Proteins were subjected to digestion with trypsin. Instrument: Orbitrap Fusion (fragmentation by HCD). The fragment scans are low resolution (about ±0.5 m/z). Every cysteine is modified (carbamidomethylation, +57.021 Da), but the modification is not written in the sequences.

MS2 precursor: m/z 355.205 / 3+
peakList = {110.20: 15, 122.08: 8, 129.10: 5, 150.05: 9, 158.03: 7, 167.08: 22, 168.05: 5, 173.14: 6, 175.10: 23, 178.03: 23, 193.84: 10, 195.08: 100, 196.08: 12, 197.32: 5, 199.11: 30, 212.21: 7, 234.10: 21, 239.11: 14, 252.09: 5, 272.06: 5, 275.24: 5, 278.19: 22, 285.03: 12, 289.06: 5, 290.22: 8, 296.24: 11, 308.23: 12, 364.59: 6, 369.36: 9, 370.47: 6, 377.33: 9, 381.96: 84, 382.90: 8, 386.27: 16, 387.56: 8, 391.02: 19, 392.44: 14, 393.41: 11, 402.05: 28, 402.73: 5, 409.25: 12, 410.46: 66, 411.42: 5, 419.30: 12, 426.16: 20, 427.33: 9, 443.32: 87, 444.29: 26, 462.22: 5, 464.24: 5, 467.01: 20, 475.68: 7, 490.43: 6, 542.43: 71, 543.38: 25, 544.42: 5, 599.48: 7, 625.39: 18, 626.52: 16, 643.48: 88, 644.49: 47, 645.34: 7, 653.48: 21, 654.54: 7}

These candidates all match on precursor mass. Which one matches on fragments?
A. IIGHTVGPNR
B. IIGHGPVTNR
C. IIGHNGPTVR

Candidate A, IIGHTVGPNR.

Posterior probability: 99%
Labelled peaks: 110.20 imm. H, 175.10 y1, 193.84 y3(2+), 381.96 y7-H2O(2+), 386.27 y3, 391.02 y7(2+), 410.46 y8-H2O(2+), 419.30 y8(2+), 443.32 y4, 444.29 y4 isotope, 542.43 y5, 543.38 y5 isotope, 643.48 y6, 644.49 y6 isotope